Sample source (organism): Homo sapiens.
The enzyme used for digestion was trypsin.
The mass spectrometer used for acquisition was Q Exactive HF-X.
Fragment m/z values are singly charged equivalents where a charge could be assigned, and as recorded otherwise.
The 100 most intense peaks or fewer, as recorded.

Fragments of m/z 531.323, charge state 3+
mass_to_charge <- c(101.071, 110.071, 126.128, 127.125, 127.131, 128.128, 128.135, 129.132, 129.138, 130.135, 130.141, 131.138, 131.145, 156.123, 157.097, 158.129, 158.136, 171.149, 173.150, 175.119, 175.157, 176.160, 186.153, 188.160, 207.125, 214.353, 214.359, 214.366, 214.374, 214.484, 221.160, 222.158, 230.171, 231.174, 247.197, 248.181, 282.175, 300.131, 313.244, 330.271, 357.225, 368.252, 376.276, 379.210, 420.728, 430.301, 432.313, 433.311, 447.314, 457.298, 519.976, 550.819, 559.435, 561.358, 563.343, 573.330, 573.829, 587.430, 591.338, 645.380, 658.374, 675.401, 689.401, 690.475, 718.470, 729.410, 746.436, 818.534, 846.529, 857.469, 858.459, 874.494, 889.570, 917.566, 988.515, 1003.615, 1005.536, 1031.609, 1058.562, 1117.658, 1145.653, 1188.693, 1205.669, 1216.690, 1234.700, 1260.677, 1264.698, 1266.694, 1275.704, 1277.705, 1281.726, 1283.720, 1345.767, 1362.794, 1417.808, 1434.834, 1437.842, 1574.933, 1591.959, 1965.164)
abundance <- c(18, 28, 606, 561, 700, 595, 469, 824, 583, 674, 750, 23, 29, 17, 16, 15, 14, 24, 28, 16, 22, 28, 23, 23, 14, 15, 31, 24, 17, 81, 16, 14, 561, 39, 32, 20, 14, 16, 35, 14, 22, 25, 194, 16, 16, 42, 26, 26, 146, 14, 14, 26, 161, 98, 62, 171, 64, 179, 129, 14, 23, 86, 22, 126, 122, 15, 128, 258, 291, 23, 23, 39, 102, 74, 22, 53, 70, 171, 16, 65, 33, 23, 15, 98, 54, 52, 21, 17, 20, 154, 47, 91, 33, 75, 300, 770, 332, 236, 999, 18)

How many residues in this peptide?
Residue count: 8.

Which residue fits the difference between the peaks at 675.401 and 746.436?
The match is alanine (A): gap 71.035, residue mass 71.037.

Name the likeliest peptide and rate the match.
{"[TMT6plex]-K[TMT6plex]MQANNAK[TMT6plex]": "99%"}

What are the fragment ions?
101.071 immonium Q, 126.128 tag reporter, 127.125 tag reporter, 127.131 tag reporter, 128.128 tag reporter, 128.135 tag reporter, 129.132 tag reporter, 129.138 tag reporter, 130.135 tag reporter, 130.141 tag reporter, 131.138 tag reporter, 131.145 tag reporter, 230.171 tag ion, 231.174 tag ion iso1, 300.131 int. ANN, 376.276 y1, 447.314 y2, 559.435 a1, 561.358 y3, 573.330 b6(2+), 573.829 b6(2+) iso1, 587.430 b1, 658.374 y4-NH3, 675.401 y4, 690.475 a2, 718.470 b2, 729.410 y5-NH3, 746.436 y5, 818.534 a3, 846.529 b3, 857.469 y6-NH3, 874.494 y6, 889.570 a4, 917.566 b4, 988.515 y7-NH3, 1003.615 a5, 1005.536 y7, 1031.609 b5, 1117.658 a6, 1145.653 b6, 1188.693 a7, 1216.690 b7, 1591.959 parent